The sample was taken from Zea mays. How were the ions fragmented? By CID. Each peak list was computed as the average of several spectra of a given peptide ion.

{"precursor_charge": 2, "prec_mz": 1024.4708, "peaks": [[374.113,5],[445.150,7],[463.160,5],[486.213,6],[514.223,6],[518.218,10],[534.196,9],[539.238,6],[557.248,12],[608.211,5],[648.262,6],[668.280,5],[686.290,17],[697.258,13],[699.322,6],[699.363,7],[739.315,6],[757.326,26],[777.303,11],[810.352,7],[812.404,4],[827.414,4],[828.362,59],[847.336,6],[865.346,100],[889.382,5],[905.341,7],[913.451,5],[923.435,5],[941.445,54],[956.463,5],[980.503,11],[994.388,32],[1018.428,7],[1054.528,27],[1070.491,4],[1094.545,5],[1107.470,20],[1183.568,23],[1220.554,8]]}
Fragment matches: 374.113 internal DEE | 445.150 y4-H2O | 463.160 y4 | 486.213 b4 | 518.218 internal PAYAD | 534.196 y5 | 539.238 b5-H2O | 557.248 b5 | 668.280 b6-H2O | 686.290 b6 | 697.258 y6 | 739.315 b7-H2O | 757.326 b7 | 810.352 b8-H2O | 828.362 b8 | 847.336 y8-H2O | 865.346 y8 | 913.451 a9 | 923.435 b9-H2O | 941.445 b9 | 994.388 y9 | 1054.528 b10 | 1107.470 y10 | 1183.568 b11 | 1220.554 y11
Proposed peptides:
- EVQEAEAAILEPAYADEEA	99%
Mods: none; Calculated mass: 2046.9270 Da; Order not fixed by the main ion series: E1-E4, P12-A13, D16-A19